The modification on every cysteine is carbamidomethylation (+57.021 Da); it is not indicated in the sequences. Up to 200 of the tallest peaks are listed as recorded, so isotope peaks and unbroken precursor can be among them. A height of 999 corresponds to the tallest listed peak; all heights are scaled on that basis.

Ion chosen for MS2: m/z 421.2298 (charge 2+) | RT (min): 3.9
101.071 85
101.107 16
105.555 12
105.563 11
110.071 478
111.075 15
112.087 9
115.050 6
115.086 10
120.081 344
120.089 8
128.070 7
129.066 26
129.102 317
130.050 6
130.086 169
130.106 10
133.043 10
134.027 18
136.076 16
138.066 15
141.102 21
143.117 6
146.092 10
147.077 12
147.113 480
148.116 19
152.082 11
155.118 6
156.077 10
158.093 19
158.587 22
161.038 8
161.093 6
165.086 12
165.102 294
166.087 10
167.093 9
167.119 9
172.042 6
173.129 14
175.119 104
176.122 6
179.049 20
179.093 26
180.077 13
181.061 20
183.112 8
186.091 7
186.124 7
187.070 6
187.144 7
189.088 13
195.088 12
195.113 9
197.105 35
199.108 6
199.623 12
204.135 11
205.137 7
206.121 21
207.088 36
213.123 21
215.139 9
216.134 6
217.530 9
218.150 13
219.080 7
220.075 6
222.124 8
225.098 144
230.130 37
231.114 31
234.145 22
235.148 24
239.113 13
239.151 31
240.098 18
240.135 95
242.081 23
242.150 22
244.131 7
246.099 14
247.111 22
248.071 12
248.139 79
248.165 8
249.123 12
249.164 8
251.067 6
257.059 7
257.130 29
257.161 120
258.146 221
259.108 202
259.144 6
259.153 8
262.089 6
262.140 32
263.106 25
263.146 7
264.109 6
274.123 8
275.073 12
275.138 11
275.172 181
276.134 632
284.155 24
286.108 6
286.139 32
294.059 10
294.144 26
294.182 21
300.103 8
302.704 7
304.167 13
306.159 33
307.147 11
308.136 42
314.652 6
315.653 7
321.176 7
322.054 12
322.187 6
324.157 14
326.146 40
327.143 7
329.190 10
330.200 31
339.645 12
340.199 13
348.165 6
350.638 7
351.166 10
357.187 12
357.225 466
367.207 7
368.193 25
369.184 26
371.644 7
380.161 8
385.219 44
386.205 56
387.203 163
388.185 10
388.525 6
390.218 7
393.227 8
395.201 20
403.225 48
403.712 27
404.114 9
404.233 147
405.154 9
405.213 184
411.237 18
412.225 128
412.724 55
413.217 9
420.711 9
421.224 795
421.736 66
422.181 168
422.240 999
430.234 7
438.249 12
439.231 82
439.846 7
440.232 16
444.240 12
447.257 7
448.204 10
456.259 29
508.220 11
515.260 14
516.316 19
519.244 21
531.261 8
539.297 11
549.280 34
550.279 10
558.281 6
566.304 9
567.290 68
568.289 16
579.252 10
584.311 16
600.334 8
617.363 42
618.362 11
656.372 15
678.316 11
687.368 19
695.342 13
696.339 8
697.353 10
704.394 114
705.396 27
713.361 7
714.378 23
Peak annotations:
147.113: y1+
275.172: y2+
516.316: y4+
617.363: y5+
704.394: y6+
225.098: b2+
326.146: b3+
439.231: b4+
567.290: b5+
695.342: b6+
129.102: y1-H2O+
130.086: y1-NH3+
257.161: y2-H2O+
258.146: y2-NH3+
385.219: y3-H2O+
386.205: y3-NH3+
600.334: y5-NH3+
687.368: y6-NH3+
207.088: b2-H2O+
308.136: b3-H2O+
549.280: b5-H2O+
678.316: b6-NH3+
197.105: a2+
411.237: a4+
539.297: a5+
412.225: precursor-H2O++
101.071: imm(Q)
101.107: imm(K)
110.071: imm(H)
111.075: imm(H) isotope
130.106: y1-H2O+ isotope
148.116: y1+ isotope
412.724: precursor-H2O++ isotope
440.232: b4+ isotope
550.279: b5-H2O+ isotope
568.289: b5+ isotope
618.362: y5+ isotope
696.339: b6+ isotope
705.396: y6+ isotope
Peptide: HSTIQQK
Confidence in the match: 0.99
Runners-up: -
Calculated mass: 840.4454 Da | Share of listed intensity explained: 33% | Bonds covered: 6 of 6 | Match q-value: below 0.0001 | Precursor neutral mass: 840.445 Da | Residues the ladder does not order: none

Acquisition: The study's record names Homo sapiens and Mus musculus. Sample details: material: pancreatic islets. The sample was digested using trypsin. These are HCD spectra acquired on Q Exactive.